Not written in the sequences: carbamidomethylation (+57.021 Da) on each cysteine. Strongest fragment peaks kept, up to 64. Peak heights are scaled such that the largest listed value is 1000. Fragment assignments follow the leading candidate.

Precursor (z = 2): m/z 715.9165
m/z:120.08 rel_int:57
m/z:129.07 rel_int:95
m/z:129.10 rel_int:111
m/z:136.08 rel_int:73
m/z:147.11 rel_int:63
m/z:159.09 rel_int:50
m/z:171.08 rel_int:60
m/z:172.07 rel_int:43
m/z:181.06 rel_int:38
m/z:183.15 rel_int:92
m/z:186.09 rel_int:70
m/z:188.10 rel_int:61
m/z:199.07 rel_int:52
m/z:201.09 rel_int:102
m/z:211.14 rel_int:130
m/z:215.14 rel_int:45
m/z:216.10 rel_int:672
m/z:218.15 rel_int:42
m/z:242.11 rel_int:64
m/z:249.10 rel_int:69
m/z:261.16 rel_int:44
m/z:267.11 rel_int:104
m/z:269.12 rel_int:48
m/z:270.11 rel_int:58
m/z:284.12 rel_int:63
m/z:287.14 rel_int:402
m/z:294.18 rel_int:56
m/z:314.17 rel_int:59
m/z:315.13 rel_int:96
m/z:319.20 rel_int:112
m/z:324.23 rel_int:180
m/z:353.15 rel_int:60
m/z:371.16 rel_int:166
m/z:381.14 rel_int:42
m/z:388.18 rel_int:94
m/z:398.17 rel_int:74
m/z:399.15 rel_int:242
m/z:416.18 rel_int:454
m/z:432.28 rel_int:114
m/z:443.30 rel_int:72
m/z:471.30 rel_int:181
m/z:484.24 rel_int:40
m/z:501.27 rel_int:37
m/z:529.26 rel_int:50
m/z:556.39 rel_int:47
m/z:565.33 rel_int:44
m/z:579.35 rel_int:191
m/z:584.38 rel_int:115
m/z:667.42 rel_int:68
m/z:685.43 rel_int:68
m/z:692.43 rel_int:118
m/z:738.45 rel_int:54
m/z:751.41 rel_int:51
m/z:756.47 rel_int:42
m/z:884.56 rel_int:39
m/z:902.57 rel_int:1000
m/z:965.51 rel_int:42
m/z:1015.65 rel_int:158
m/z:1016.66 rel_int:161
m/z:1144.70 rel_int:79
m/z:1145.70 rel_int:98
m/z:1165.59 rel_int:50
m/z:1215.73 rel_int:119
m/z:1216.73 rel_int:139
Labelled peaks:
m/z 120.08: imm(F)
m/z 129.10: y1-H2O
m/z 147.11: y1
m/z 183.15: int. IP-CO
m/z 186.09: int. NA
m/z 188.10: a2
m/z 199.07: b2-NH3
m/z 201.09: int. AE
m/z 211.14: int. IP
m/z 215.14: int. LT
m/z 216.10: b2
m/z 218.15: y2
m/z 261.16: int. IF
m/z 269.12: b3-H2O
m/z 270.11: b3-NH3
m/z 287.14: b3
m/z 314.17: int. AEI
m/z 315.13: int. NAE
m/z 319.20: y3
m/z 324.23: int. IPI
m/z 388.18: a4
m/z 398.17: b4-H2O
m/z 399.15: b4-NH3
m/z 416.18: b4
m/z 432.28: y4
m/z 471.30: int. PIIF
m/z 501.27: a5
m/z 529.26: b5
m/z 579.35: y5
m/z 584.38: int. PIIFL
m/z 685.43: int. PIIFLT
m/z 692.43: y6
m/z 884.56: y8-H2O
m/z 902.57: y8
m/z 1015.65: y9
m/z 1016.66: y9 M+1
m/z 1144.70: y10
m/z 1145.70: y10 M+1
m/z 1215.73: y11
m/z 1216.73: y11 M+1
What it could be:
* TNAEIPIIFLTAK - 99%
Mods: none | Chemical formula: C67H111N15O19 | Calculated monoisotopic mass: 1429.8181 Da | Intensity explained: 80% | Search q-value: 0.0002 | Precursor neutral mass: 1429.818 Da | Specificity: one end was not made by the enzyme | Order not shown by the fragments: T1-N2, P6-I7

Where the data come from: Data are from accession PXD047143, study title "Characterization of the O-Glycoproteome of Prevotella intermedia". Sample: Prevotella intermedia ATCC 25611 = DSM 20706. Conditions of this sample: strain: ATCC 25611. Digestion was done with trypsin. Acquisition instrument: Orbitrap Fusion Lumos.